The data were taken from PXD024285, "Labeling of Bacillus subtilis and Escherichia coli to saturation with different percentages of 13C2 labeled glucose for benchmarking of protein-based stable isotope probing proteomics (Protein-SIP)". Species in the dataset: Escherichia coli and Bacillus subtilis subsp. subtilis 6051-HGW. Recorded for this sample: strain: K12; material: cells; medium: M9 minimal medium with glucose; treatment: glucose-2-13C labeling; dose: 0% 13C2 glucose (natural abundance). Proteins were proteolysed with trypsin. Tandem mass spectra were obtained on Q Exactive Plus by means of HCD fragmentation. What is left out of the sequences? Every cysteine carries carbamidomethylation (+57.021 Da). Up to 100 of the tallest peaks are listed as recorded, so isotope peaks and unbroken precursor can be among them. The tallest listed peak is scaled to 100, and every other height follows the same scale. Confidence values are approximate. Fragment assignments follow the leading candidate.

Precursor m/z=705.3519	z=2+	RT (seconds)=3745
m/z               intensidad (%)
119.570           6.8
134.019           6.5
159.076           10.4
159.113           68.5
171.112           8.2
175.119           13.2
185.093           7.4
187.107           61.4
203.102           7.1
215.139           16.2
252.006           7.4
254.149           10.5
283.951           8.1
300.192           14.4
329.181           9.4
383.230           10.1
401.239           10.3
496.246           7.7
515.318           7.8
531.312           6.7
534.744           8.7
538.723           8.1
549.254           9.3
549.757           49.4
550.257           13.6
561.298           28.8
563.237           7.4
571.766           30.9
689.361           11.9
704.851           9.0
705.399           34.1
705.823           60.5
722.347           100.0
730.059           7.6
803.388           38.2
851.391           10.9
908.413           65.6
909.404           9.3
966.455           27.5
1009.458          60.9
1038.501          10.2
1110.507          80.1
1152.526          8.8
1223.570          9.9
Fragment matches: 175.119 y1, 496.246 y4, 722.347 y6, 851.391 y7, 908.413 y8, 1009.458 y9, 1110.507 y10, 187.107 b2, 300.192 b3, 401.239 b4, 383.230 b4-H2O, 159.113 a2, 159.076 internal-TG, 185.093 internal-TT-H2O, 203.102 internal-TT, 215.139 internal-IT
Putative peptide: SVITTGEPESAYR
Chance of being right: 0.99
Lower-ranked matches: nothing close
Molecular formula: C60H96N16O23 | Mass error: +4.1 ppm | Matched intensity: 54% | Cleavages seen: 8 of 12 | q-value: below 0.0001 | Protein's organism: Escherichia coli | Residues the ladder does not order: S1-V2, P8-E9, S10-Y12